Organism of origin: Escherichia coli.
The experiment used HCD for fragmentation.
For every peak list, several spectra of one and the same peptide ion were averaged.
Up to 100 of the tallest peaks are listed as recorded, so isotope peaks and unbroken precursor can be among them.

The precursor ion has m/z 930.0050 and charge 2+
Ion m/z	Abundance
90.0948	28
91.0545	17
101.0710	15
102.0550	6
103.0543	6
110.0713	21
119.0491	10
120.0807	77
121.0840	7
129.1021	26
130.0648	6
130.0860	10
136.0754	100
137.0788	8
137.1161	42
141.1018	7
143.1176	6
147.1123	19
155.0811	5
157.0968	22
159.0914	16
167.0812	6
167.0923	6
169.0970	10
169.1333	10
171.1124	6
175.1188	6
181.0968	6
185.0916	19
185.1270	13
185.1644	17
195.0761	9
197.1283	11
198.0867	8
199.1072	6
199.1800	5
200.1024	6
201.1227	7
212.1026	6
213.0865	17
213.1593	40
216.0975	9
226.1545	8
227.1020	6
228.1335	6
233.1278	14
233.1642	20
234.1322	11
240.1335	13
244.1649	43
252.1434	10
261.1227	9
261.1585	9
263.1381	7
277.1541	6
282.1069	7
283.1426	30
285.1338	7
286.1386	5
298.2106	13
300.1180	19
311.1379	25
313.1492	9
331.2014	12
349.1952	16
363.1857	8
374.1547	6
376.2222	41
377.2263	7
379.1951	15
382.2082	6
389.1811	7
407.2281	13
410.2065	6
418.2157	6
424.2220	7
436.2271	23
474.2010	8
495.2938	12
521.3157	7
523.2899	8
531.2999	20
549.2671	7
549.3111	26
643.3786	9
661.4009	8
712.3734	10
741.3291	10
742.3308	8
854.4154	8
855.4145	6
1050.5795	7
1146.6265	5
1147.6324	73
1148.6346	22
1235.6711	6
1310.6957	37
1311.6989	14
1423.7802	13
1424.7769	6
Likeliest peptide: SPDK[Label:13C(6)15N(2)]IYPGQVLR[Label:13C(6)15N(4)]IPEE (90%)
Theoretical neutral mass: 1857.9955 Da | Bond coverage: 7 of 15 | Protein match: Potassium binding protein Kbp (kbp, P0ADE6)
Ions assigned: 101.0710 = immonium Q; 102.0550 = immonium E; 136.0754 = immonium Y; 137.0788 = immonium Y M+1; 157.0968 = a2+; 167.0812 = b2-H2O+; 185.0916 = b2+; 282.1069 = b3-H2O+; 283.1426 = internal PGQ; 300.1180 = b3+; 349.1952 = internal PDK[Label:13C(6)15N(2)]; 374.1547 = y3+; 382.2082 = internal PGQV; 418.2157 = b4-H2O+; 436.2271 = b4+; 495.2938 = internal PGQVL; 521.3157 = a5+; 531.2999 = b5-H2O+; 549.3111 = b5+; 661.4009 = internal PGQVLR[Label:13C(6)15N(4)]; 712.3734 = b6+; 1050.5795 = y9+; 1147.6324 = y10+; 1148.6346 = y10+ M+1; 1310.6957 = y11+; 1311.6989 = y11+ M+1; 1423.7802 = y12+; 1424.7769 = y12+ M+1